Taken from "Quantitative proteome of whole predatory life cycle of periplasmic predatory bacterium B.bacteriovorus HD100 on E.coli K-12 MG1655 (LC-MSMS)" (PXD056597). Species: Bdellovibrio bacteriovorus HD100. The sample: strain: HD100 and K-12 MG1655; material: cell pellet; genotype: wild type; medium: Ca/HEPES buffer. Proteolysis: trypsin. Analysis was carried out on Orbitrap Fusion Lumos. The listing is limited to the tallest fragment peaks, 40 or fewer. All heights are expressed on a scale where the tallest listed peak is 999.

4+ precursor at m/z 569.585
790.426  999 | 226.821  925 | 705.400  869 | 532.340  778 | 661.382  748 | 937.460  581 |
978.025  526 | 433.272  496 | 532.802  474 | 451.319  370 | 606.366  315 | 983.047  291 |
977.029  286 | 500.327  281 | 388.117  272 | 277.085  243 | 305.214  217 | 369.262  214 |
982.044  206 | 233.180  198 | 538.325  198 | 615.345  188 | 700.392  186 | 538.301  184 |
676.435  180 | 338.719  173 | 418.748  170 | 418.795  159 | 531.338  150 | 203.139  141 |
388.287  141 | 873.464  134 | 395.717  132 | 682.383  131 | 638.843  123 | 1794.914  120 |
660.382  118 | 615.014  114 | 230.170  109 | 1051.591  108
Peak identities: cleaved tag at 305.214, b1++ at 369.262, y4++ at 418.748, b2++ at 418.795, y1 at 451.319, b3++ at 500.327, y6++ at 532.802, b5++ at 606.366, y8++ at 638.843
Peptide matches: {"(+304.21)-K(+304.21)VYPDIDRDNK(+304.21)": "99%"}
Chemical formula: C83[13C]21H170N20[15N]6O29 | Theoretical neutral mass: 2274.3154 Da | Bond coverage: 6 of 10 | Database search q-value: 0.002 | Organism: Bdellovibrio bacteriovorus | Residues whose order the peaks leave open: P4-D5, I6-D7, R8-N10